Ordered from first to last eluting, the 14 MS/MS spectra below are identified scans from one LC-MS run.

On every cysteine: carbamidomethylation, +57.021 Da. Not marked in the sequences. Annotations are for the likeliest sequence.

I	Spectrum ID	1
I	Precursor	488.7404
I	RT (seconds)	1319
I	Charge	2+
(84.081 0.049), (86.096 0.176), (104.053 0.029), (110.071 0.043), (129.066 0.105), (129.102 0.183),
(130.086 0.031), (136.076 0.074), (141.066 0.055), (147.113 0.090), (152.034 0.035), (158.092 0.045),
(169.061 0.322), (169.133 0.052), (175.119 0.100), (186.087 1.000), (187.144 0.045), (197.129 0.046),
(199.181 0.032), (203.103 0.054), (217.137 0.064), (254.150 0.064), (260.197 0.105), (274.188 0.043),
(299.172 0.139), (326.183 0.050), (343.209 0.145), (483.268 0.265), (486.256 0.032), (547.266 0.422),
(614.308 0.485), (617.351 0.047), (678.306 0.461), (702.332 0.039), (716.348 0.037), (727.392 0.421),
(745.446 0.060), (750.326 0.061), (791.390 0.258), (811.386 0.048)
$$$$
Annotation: b2 186.09, y6-CH4SO 614.31, y6 678.31, y5 547.27, y7-CH4SO 727.39, b2-NH3 169.06, y5-CH4SO 483.27, y7 791.39, imm. L/I 86.10, y3 343.21, b3 299.17, y1 175.12, y3-NH3 326.18, a2 158.09, imm. M 104.05
Best hit: GQIMGM(+15.99)PAR
Assignment confidence: 98%
Elemental formula: C39H69N13O12S2
Backbone bonds with an ion: 5 of 8
Residues whose order the peaks leave open: G1-Q2, G5-M6, P7-A8

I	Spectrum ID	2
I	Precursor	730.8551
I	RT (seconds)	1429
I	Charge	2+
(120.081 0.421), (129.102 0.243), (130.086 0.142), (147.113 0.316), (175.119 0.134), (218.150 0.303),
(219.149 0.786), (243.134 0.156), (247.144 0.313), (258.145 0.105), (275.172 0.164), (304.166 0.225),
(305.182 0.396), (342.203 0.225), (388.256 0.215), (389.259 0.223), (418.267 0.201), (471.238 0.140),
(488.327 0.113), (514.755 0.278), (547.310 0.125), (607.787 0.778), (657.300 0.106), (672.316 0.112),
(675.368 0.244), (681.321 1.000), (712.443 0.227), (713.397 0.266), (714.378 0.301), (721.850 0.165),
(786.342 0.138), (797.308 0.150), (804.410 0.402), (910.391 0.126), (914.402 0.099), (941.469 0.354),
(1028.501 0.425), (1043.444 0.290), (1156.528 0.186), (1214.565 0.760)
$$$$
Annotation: y12(2+) 681.32, a2 219.15, y11(2+) 607.79, y11 1214.57, y9 1028.50, imm. F 120.08, y7 804.41, y3 305.18, y8 941.47, y1 147.11, b2 247.14, y2 218.15, b9 1043.44, y9(2+) 514.76, y6 675.37, y1-H2O 129.10, b3 304.17, y4 418.27, b10 1156.53, prec-H2O(2+) 721.85, int EL 243.13, y1-NH3 130.09, y8(2+) 471.24, b7 786.34, y5 547.31, y12-H2O(2+) 672.32, b6 657.30, b8 914.40
Best hit: VFGESHEQELSAK
Assignment confidence: 99%
Elemental formula: C63H97N17O23
Backbone bonds with an ion: 12 of 12
Residues whose order the peaks leave open: none

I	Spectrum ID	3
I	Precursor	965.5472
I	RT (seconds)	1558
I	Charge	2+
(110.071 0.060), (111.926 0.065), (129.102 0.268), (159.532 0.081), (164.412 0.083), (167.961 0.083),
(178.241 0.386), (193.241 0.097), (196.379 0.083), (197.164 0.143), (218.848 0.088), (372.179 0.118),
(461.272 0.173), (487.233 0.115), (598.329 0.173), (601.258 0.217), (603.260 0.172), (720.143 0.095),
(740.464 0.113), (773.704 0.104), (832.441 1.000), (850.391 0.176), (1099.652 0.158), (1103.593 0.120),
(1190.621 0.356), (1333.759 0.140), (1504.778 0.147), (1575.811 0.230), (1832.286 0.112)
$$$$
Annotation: y7 832.44, y11 1190.62, y1-H2O 129.10, y15 1575.81, y4 461.27, y5 598.33, y14 1504.78, y10 1103.59, int PHH 372.18, b7 740.46, imm. H 110.07
Best hit: KIIASNLSTAVPHHSLNK
Assignment confidence: 90%
Elemental formula: C85H144N26O25
Backbone bonds with an ion: 7 of 17
Residues whose order the peaks leave open: K1-I3, S5-L7, T9-V11, P12-H13, S15-K18

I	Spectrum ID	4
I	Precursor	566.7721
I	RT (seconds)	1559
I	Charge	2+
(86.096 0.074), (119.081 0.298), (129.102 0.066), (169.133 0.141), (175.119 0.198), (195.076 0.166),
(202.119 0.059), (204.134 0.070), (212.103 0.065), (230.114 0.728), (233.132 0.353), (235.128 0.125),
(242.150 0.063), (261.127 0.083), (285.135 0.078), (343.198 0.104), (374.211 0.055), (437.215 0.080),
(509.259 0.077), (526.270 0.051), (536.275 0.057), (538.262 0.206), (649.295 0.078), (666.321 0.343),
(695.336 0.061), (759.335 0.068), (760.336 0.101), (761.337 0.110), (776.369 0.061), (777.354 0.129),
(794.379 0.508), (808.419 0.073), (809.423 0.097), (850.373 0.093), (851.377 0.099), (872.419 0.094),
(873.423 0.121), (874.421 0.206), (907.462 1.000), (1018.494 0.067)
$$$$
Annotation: a2 233.13, y8 872.42, b2 261.13, imm. L/I 86.10, y8-CH4SO 808.42, y2 204.13, y7 759.34, y1-H2O 129.10, y7-CH4SO 695.34, b3 374.21
Best hit: M(+15.99)ILSM(+15.99)TGYGK
Assignment confidence: 90%
Elemental formula: C48H81N11O16S2
Backbone bonds with an ion: 3 of 9
Residues whose order the peaks leave open: M1-I2, S4-Y8, G9-K10

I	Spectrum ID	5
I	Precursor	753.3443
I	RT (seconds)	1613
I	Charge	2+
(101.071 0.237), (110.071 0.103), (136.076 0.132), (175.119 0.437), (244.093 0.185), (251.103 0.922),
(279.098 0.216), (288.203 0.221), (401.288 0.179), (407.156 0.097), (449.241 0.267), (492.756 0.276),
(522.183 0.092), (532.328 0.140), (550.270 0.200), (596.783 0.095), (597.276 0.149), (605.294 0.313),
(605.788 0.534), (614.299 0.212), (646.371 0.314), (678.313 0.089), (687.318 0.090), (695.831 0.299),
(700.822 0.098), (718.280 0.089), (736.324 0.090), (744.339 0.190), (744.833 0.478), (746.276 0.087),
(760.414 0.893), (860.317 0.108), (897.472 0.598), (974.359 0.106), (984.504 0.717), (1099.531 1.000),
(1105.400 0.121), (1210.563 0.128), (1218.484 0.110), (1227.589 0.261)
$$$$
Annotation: y9 1099.53, a2 251.10, y6 760.41, y8 984.50, y7 897.47, y10-NH3(2+) 605.79, prec-NH3(2+) 744.83, y1 175.12, y5 646.37, y10-H2O(2+) 605.29, y11(2+) 695.83, y8(2+) 492.76, y7(2+) 449.24, y10 1227.59, imm. Q 101.07, y2 288.20, b2 279.10, y10(2+) 614.30, y9(2+) 550.27, prec-H2O(2+) 744.34, int QD 244.09, y3 401.29, y4 532.33, imm. Y 136.08, y10-NH3 1210.56, b9 1105.40, b10 1218.48, b7 860.32, b8 974.36, imm. H 110.07, b3 407.16, b4 522.18, y11-NH3(2+) 687.32, a6 718.28, b6 746.28
Best hit: DYQDSHNNMIIR
Assignment confidence: 99%
Elemental formula: C62H96N20O22S
Backbone bonds with an ion: 11 of 11
Residues whose order the peaks leave open: none

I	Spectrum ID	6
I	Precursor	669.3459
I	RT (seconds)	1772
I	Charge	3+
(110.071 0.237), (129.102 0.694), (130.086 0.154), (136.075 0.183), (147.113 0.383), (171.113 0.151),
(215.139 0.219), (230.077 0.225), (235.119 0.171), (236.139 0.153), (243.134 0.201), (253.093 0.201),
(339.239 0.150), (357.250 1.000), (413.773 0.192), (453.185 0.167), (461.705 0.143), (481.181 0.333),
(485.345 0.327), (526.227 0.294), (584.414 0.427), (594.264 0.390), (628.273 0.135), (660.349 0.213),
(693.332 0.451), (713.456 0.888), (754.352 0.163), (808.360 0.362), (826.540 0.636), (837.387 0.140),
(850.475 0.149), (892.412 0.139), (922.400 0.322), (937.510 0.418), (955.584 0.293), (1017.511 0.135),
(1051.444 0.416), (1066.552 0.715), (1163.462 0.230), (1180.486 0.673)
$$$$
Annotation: y3 357.25, y6 713.46, y1-H2O 129.10, b10 1180.49, y7 826.54, b6 693.33, y5 584.41, b9 1051.44, b5 594.26, y1 147.11, b7 808.36, b4 481.18, y4 485.35, b8 922.40, b9(2+) 526.23, y8 955.58, imm. H 110.07, b10-NH3 1163.46, b2 230.08, int EI-CO 215.14, int EI 243.13, y7(2+) 413.77, a4 453.19, y1-NH3 130.09, y3-H2O 339.24, b8(2+) 461.71
Best hit: NDNHIVDNEEIEVKPLK
Assignment confidence: 99%
Elemental formula: C86H140N24O31
Backbone bonds with an ion: 13 of 16
Residues whose order the peaks leave open: N1-D2, N3-H4, P15-L16

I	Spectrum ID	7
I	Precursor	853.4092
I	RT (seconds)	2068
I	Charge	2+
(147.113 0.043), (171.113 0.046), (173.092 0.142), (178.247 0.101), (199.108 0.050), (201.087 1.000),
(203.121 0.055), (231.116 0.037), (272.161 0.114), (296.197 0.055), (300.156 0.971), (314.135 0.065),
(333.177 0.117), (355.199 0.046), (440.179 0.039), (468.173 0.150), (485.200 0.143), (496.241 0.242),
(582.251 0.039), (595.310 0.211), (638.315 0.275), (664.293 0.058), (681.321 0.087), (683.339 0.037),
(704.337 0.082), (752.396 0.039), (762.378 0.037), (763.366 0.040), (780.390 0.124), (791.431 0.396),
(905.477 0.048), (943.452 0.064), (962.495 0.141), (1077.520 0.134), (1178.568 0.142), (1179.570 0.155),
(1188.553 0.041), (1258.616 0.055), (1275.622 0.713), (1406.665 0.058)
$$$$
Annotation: b2 201.09, b3 300.16, y12 1275.62, y7 791.43, y12(2+) 638.32, y4 496.24, y5 595.31, y11 isotope 1179.57, int PTDGN 485.20, y11 1178.57, a2 173.09, y9 962.50, y10 1077.52, y3 333.18, a3 272.16, int PTD 314.14, y13 1406.67, int VM-CO 203.12, int PVV 296.20, int PT 199.11, y8 905.48, int PT-CO 171.11, y1 147.11, int PTDGNP 582.25, int VM 231.12
Best hit: AEVMPTDGNPVVYGEK
Assignment confidence: 99%
Elemental formula: C74H116N18O26S
Backbone bonds with an ion: 12 of 15
Residues whose order the peaks leave open: A1-E2, P10-V11, G14-E15

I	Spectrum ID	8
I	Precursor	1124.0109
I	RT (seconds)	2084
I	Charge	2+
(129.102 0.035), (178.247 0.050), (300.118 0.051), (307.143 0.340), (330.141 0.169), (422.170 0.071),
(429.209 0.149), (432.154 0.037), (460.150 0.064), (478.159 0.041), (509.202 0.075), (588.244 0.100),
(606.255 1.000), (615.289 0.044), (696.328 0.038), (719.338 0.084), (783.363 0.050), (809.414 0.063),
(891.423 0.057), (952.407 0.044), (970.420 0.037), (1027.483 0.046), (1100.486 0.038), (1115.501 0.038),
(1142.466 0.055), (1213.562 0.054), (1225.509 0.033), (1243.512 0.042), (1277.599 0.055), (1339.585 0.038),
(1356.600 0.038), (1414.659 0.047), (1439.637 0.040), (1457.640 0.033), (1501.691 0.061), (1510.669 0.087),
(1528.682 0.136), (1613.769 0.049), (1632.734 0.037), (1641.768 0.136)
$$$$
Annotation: y5 606.26, y2 307.14, b3 330.14, b4 429.21, b14 1528.68, b15 1641.77, y5-H2O 588.24, b14-H2O 1510.67, y6 719.34, y4 509.20, y3 422.17, int PSDC 460.15, y14 1501.69, y8 891.42, b10 1142.47, y12 1277.60, int PSD 300.12, a15 1613.77, y13 1414.66, b8-H2O 952.41, b5 615.29, b11 1243.51, b13-H2O 1439.64, b12 1356.60, prec-NH3(2+) 1115.50, b8 970.42, y15 1632.73, y1-H2O 129.10, b13 1457.64, b11-H2O 1225.51
Best hit: NSQVWMSHGDTITAIPSDCK
Assignment confidence: 98%
Elemental formula: C94H147N27O33S2
Backbone bonds with an ion: 15 of 19
From protein: GMP synthase [glutamine-hydrolyzing] (guaA, A0A2D3LLC2)
Residues whose order the peaks leave open: N1-Q3, G9-D10, C19-K20

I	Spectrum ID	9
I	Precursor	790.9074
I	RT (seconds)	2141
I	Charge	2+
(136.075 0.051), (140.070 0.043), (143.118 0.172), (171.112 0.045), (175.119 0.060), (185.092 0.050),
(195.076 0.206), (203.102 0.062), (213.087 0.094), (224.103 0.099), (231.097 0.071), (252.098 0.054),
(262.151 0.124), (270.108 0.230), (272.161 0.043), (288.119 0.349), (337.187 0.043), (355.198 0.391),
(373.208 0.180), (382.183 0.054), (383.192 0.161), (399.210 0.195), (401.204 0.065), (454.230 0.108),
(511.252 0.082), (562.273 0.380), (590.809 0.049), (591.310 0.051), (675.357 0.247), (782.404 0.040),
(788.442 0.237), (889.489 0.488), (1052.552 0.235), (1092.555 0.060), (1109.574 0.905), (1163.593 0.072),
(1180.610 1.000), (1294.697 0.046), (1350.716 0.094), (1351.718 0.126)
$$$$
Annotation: y10 1180.61, y9 1109.57, y7 889.49, y4 562.27, b3 288.12, y5 675.36, y6 788.44, y8 1052.55, b3-H2O 270.11, y3 399.21, a4 373.21, int GI-CO 143.12, b4-H2O 383.19, y12 isotope 1351.72, y2 262.15, b5-H2O 454.23, b2-H2O 213.09, y12 1350.72, b6-H2O 511.25, y10-NH3 1163.59, b2 231.10, b4 401.20, a2 203.10, y1 175.12, y9-NH3 1092.56, y3-NH3 382.18, imm. Y 136.08, y10(2+) isotope 591.31, y10(2+) 590.81, int GI 171.11, int TGI 272.16
Best hit: ETGIAGYTLIYHSR
Assignment confidence: 99%
Elemental formula: C71H109N19O22
Backbone bonds with an ion: 12 of 13
From protein: Fructose-1,6-bisphosphatase class 3 (fbp, A0A2D3L4N5)
Residues whose order the peaks leave open: E1-T2

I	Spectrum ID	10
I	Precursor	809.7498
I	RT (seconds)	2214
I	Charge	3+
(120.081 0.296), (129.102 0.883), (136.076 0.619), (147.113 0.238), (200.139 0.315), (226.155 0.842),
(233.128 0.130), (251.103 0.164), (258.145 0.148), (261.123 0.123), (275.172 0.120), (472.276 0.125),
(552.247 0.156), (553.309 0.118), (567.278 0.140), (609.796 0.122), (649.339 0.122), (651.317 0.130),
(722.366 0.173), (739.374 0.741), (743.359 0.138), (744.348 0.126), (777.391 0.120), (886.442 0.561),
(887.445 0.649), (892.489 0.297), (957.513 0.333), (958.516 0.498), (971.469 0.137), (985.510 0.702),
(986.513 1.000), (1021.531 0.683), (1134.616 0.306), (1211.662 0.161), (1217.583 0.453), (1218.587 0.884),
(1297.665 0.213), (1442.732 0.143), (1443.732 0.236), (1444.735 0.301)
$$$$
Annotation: y1-H2O 129.10, b7 739.37, b9 985.51, imm. Y 136.08, b8 886.44, y9 1217.58, a9 957.51, y11 2nd isotope 1444.74, imm. F 120.08, y1 147.11, y11 isotope 1443.73, int PYYQ 552.25, y2-NH3 258.15, y11 1442.73, y4 567.28, int PYYQV 651.32, y2 275.17, int PKPYYQ 777.39, b5 553.31
Best hit: RPLADADFVPKPYYQVYEQK
Assignment confidence: 90%
Elemental formula: C114H167N27O32
Backbone bonds with an ion: 8 of 19
Residues whose order the peaks leave open: R1-D5, A6-D7, P10-K11, P12-V16, Y17-E18

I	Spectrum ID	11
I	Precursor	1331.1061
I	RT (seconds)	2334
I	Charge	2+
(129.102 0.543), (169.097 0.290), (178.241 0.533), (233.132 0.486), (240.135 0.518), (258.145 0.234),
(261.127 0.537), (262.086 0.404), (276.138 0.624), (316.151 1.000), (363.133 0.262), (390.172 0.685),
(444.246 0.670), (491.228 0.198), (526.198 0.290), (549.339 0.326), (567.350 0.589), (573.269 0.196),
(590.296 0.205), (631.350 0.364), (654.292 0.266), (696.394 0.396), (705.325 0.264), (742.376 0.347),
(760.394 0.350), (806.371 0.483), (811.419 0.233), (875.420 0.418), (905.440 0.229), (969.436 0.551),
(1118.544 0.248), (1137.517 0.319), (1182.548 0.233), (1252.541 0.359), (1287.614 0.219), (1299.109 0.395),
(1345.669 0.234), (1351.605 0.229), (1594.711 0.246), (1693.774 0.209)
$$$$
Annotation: y3 316.15, b3 390.17, y4 444.25, int M(+15.99)K 276.14, b5-CH4SO 567.35, y8 969.44, b2 261.13, int EK-H2O 240.14, a2 233.13, y7 806.37, b7 875.42, int NM(+15.99) 262.09, b6-CH4SO 696.39, prec-CH4SO(2+) 1299.11, b5 631.35, b10 1252.54, b6 760.39, b6-H2O 742.38, b9 1137.52, int PA 169.10, int YTNM(+15.99) 526.20, y6 705.33, int TNM(+15.99) 363.13, y10-CH4SO 1118.54, int EK 258.15, y12-CH4SO 1345.67, b7-CH4SO 811.42, y10 1182.55, b11 1351.61, y8-CH4SO 905.44, b11-CH4SO 1287.61, int TNM(+15.99)K 491.23, y5-H2O 573.27
Best hit: M(+15.99)IEKLEDFDDVQNVYTNM(+15.99)KPAE
Assignment confidence: 99%
Elemental formula: C114H177N27O42S2
Backbone bonds with an ion: 14 of 21
From protein: Probable transcriptional regulatory protein CLI71_02675 (CLI71_02675, A0A0H5B4E8)
Residues whose order the peaks leave open: M1-I2, K4-L5, F8-D9, N13-V14, N17-M18, P20-E22

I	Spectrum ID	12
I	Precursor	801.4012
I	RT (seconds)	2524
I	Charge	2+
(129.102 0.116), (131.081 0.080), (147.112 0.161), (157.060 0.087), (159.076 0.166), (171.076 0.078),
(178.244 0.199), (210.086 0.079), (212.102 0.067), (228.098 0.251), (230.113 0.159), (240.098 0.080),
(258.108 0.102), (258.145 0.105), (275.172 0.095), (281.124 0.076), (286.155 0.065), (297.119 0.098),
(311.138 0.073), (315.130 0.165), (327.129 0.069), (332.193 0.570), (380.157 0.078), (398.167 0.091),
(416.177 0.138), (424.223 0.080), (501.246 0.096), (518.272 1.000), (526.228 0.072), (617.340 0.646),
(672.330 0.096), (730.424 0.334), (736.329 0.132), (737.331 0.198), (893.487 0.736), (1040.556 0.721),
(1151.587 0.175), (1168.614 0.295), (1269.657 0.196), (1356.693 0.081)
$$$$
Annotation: y4 518.27, y7 893.49, y8 1040.56, y5 617.34, y3 332.19, y6 730.42, y9 1168.61, b3-H2O 228.10, y10 1269.66, y9-NH3 1151.59, b2 159.08, b4-H2O 315.13, y1 147.11, int TQ 230.11, b5-H2O 416.18, y1-H2O 129.10, y2-NH3 258.15, y4-NH3 501.25, y2 275.17, y11 1356.69, int FYI 424.22, a2 131.08, int FY 311.14, int TQ-H2O 212.10, int VW 286.16
Best hit: ASSSTQFYIVWGQK
Assignment confidence: 99%
Elemental formula: C74H108N18O22
Backbone bonds with an ion: 12 of 13
Residues whose order the peaks leave open: A1-S2

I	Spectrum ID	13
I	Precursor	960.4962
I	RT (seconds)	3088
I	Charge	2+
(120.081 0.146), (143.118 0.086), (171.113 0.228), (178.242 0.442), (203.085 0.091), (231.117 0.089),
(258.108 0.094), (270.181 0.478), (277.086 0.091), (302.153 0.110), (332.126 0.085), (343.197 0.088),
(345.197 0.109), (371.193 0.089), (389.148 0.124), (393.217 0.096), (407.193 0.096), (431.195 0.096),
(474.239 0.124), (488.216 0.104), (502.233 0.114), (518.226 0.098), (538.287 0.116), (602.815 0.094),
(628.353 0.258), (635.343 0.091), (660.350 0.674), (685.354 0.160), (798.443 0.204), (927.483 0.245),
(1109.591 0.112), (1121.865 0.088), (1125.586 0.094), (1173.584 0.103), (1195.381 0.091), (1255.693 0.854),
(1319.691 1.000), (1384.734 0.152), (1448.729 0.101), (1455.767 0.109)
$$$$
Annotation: y11 1319.69, y11-CH4SO 1255.69, y11(2+) 660.35, b3 270.18, y11-CH4SO(2+) 628.35, b2 171.11, int PPTELF 685.35, y12-CH4SO 1384.73, imm. F 120.08, int PPTEL 538.29, int VMA 302.15, y13-CH4SO 1455.77, y12 1448.73, y3 393.22, int VMAE 431.20, y10-H2O(2+) 602.82, y9 1125.59, int MA 203.09, int EM(+15.99) 277.09, y5 635.34, int VM 231.12, a2 143.12, int MAE 332.13
Best hit: GIVMAEPPTELFIEM(+15.99)VK
Assignment confidence: 90%
Elemental formula: C87H142N18O26S2
Backbone bonds with an ion: 7 of 16
Residues whose order the peaks leave open: G1-I2, M4-A5, T9-F12, I13-E14, M15-K17

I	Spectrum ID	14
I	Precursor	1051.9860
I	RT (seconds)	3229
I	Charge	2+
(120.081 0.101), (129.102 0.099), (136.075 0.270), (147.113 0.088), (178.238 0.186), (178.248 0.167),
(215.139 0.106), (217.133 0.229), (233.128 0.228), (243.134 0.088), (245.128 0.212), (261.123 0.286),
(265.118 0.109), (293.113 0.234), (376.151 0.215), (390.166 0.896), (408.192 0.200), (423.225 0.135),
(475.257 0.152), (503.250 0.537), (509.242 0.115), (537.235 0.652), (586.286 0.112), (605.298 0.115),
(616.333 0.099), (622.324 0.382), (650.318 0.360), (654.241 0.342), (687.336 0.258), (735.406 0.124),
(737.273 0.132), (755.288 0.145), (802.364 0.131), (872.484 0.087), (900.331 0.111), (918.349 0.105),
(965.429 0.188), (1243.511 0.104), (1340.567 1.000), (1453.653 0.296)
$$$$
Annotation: y10 1340.57, int PYE 390.17, b4 537.24, int PYEI 503.25, a5 622.32, b5 650.32, int PYDYD 654.24, y11 1453.65, int PY 261.12, imm. Y 136.08, y5 687.34, int YE 293.11, a2 217.13, int PY-CO 233.13, int PYD 376.15, b2 245.13, b3 408.19, y7 965.43, int PYDYDT 755.29, y3 423.23, y6 802.36, a4 509.24, y4 586.29, int TY 265.12, int EI-CO 215.14, y9 1243.51, imm. F 120.08, y1-H2O 129.10, int PYEII 616.33, int EI 243.13, y1 147.11
Best hit: FPYEIIPYDYDTYFEK
Assignment confidence: 99%
Elemental formula: C104H135N17O30
Backbone bonds with an ion: 12 of 15
Residues whose order the peaks leave open: F1-P2, Y8-D9, F14-E15

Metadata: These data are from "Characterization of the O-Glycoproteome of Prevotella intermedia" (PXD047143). Sample source (organism): Prevotella intermedia ATCC 25611 = DSM 20706. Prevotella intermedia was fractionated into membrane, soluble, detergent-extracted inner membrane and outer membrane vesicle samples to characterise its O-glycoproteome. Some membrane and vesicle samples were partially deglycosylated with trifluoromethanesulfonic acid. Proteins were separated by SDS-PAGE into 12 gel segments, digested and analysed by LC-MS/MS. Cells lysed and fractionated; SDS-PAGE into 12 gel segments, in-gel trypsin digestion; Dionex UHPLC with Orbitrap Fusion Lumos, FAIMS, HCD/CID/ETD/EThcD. Protein cleavage by trypsin. Instrument: Orbitrap Fusion Lumos (fragmentation by HCD).